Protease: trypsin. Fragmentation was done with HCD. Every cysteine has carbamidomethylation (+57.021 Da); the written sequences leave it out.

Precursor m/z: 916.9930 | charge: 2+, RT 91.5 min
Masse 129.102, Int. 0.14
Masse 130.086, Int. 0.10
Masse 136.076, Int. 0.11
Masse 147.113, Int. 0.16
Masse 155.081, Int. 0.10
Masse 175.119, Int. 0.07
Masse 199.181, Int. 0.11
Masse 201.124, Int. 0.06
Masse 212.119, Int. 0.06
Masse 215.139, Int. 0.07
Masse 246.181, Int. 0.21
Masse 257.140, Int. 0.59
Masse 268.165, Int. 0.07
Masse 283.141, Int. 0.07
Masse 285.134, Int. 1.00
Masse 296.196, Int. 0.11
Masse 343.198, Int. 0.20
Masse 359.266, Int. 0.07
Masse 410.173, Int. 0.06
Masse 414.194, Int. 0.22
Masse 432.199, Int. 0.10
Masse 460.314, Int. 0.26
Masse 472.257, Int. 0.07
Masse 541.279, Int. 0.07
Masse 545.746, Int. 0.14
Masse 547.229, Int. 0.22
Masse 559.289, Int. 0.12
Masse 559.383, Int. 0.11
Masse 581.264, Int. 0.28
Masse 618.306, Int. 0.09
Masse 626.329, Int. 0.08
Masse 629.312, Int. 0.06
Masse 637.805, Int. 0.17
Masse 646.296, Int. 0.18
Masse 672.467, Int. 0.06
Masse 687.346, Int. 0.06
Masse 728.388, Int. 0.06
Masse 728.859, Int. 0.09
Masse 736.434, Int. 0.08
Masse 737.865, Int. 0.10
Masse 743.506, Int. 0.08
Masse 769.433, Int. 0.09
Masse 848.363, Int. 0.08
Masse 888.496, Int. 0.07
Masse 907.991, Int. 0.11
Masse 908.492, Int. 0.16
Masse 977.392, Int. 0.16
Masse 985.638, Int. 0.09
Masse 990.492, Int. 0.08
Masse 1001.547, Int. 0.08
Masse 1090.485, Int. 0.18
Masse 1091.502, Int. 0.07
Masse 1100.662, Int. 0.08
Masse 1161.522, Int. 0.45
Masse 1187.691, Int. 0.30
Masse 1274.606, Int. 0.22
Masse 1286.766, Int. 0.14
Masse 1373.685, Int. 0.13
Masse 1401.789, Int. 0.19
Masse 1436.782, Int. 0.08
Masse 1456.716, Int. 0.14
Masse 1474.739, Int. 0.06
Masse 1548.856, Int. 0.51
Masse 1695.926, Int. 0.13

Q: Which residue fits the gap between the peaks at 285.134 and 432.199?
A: Here the gap is 147.065, a match for phenylalanine (F) with its residue mass of 147.068.

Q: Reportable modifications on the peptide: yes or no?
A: Yes. To report: deamidation on N4.

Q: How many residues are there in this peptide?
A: Peptide length = 16 residues.

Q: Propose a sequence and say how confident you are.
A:
  HFFN(deam)VSDELALVTIVK (99%)

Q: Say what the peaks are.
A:
mz,ion
285.134,b2+
257.140,a2+
1548.856,y14+
1161.522,b10+
1187.691,y11+
581.264,b10++
460.314,y4+
547.229,b4+
1274.606,b11+
414.194,b3-H2O+
246.181,y2+
1401.789,y13+
1090.485,b9+
646.296,b5+
637.805,b11++
147.113,y1+
908.492,precursor-NH3++
977.392,b8+
129.102,y1-H2O+
545.746,b9++
1286.766,y12+
1456.716,b13-H2O+
1373.685,b12+
1695.926,y15+
907.991,precursor-H2O++
559.383,y5+
432.199,b3+
130.086,y1-NH3+
737.865,b13++
985.638,y9+
728.859,b13-H2O++
618.306,a5+
1100.662,y10+
743.506,y7+
848.363,b7+
359.266,y3+
215.139,internal-TI
410.173,internal-FFN(deam)
687.346,b12++
672.467,y6+
1474.739,b13+
201.124,internal-VT

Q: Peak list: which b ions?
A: b2, b3, b4, b5, b7, b8, b9, b10, b11, b12 and b13.